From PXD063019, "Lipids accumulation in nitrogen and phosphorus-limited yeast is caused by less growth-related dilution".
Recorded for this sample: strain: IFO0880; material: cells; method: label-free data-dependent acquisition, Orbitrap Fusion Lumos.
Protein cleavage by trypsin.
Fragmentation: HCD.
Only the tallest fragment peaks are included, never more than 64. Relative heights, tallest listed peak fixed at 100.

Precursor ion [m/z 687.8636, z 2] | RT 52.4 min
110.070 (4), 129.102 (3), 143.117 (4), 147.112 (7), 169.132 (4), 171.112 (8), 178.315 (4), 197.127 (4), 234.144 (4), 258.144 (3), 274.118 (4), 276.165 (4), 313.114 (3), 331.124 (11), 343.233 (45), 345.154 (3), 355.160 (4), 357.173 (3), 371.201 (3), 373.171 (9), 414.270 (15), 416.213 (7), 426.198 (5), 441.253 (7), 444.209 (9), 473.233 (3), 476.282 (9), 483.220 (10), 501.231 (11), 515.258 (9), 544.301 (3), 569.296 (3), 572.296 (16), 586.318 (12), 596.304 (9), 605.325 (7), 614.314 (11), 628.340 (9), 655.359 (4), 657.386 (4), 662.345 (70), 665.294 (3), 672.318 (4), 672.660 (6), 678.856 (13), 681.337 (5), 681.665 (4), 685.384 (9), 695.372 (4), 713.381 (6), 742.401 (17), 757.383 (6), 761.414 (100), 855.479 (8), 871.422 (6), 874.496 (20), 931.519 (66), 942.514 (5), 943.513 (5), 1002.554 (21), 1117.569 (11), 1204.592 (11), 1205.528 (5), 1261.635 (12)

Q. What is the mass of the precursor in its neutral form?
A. 1373.713 Da, which is the difference m/z − 1.00728 multiplied by 2.

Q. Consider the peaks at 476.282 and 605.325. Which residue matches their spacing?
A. The distance between the peaks is 129.043, which fits the residue mass of glutamate (E), 129.043.

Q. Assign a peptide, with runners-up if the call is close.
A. LGSDAGIVGESLTR (very strong, 99%)

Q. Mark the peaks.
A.
143.12: a2
171.11: b2
258.14: b3
276.17: y2
331.12: int GSDA
355.16: b4-H2O
357.17: int DAGI
373.17: b4
416.21: a5
426.20: b5-H2O
444.21: b5
473.23: a6
476.28: y4
483.22: b6-H2O
501.23: b6
586.32: a7
596.30: b7-H2O
605.33: y5
614.31: b7
662.35: y6
678.86: parent-H2O^2+
685.38: a8
695.37: b8-H2O
713.38: b8
761.41: y7
874.50: y8
931.52: y9
1002.55: y10
1261.64: y13

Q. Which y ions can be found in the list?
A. y2, y4, y5, y6, y7, y8, y9, y10 and y13.